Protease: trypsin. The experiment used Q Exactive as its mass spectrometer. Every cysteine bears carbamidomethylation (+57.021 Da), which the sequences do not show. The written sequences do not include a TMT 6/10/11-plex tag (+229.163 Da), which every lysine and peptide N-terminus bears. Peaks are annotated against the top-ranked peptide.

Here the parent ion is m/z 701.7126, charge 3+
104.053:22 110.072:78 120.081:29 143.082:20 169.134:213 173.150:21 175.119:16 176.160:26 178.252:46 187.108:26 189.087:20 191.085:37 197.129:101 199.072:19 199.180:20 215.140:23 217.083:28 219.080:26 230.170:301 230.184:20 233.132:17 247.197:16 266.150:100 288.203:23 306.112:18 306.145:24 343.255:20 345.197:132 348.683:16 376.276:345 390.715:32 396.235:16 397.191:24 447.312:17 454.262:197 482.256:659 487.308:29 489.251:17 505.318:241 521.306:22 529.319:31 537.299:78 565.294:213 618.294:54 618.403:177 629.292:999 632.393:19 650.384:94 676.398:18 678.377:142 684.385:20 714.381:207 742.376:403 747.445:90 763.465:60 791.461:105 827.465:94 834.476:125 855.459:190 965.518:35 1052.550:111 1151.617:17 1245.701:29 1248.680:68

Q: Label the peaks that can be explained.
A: y(1) +K (376.276); y(2) +E (505.318); y(3) +L (618.403); y(4) +E (747.445); y(5) +S (834.476); y(6) +M (965.518); y(7) +S (1052.550); y(8) +V (1151.617); y(9) +P (1248.680); b(1) +D (345.197); b(2) +H (482.256); b(3) +M(ox) (629.292); b(4) +L (742.376); b(5) +I (855.459); y(2)-H2O (487.308); b(3)-CH4SO (565.294); b(3)-H2O 2+ (306.145); b(4)-CH4SO (678.377); b(5)-CH4SO (791.461); a(2) (454.262); a(4) (714.381); a(5) (827.465); PV-CO internal (169.134); VS internal (187.108); SE-CO internal (189.087); SM-CO internal (191.085); PV internal (197.129); SE-H2O internal (199.072); SE internal (217.083); SM internal (219.080); SMS internal (306.112); M immonium (104.053); H immonium (110.072); whole tag (230.170)

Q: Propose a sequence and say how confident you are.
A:
1. DHM(ox)LIPVSMSELEK [0.99]

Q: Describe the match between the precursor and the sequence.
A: The error is +0.1 ppm, given a calculated m/z of 701.7125.

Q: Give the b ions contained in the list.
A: b1, b2, b3, b4 and b5.

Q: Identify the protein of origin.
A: N(G),N(G)-dimethylarginine dimethylaminohydrolase 1 (DDAH1, O94760), residues 254 to 267.

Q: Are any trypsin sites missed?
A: No site was missed.